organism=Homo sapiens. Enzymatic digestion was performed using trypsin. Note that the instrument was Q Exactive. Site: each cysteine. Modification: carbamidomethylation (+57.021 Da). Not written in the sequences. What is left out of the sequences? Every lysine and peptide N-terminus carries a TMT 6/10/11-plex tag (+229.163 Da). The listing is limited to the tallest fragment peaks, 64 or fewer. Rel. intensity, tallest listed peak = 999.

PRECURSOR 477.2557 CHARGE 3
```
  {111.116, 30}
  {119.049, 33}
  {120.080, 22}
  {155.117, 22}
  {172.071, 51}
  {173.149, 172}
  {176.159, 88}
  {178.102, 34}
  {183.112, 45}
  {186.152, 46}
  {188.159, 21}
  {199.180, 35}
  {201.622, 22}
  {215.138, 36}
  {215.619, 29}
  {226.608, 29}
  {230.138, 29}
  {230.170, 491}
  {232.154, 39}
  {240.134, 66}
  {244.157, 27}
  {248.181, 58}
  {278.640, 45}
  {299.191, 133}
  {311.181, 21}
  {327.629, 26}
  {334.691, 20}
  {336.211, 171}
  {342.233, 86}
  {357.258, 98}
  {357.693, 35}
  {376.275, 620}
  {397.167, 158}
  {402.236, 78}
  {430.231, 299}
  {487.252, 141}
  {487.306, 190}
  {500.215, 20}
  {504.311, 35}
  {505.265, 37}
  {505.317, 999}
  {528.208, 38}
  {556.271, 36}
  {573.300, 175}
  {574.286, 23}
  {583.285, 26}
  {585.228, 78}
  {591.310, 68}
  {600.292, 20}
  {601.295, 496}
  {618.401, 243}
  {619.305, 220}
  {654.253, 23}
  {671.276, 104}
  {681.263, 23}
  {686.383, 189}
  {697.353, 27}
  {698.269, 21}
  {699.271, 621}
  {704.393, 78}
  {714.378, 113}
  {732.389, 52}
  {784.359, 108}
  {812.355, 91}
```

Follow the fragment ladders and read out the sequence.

Precursor (3+) at m/z 477.2557: neutral mass 1428.745 Da.

Beginning at water plus a proton (19.018), read the y ions from the C-terminus:
y1 376.275: +357.257 = K(+229.16)
y2 505.317: +129.042 = E
y3 618.401: +113.084 = L/I
Last y ion to MH+: 811.35 = a stretch that the mass alone does not identify

b ladder, read from the N-terminal end, beginning with a proton (1.007):
b1 397.167: +396.160 = S(+79.97) with the terminal +229.16
b2 528.208: +131.041 = M
b3 585.228: +57.020 = G
b4 699.271: +114.043 = N
b5 812.355: +113.084 = L/I
Delta (MH+ - H2O - last b): 599.39 = a stretch that the mass alone does not identify

The sequence assigned to this spectrum is S[+79.9663]MGNLLEK, and its computed mass is 1428.745 Da. These steps cannot tell L from I.

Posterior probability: 99%
Ions assigned:
505.32 → y2
699.27 → b4
376.28 → y1
601.30 → b4-H3PO4
230.17 → tag ion
430.23 → b2-H3PO4
618.40 → y3
487.31 → y2-H2O
397.17 → b1
487.25 → b3-H3PO4
714.38 → b5-H3PO4
784.36 → a5
671.28 → a4
812.36 → b5
585.23 → b3
172.07 → internal GN
528.21 → b2
244.16 → y2-H2O++
681.26 → b4-H2O
500.22 → a2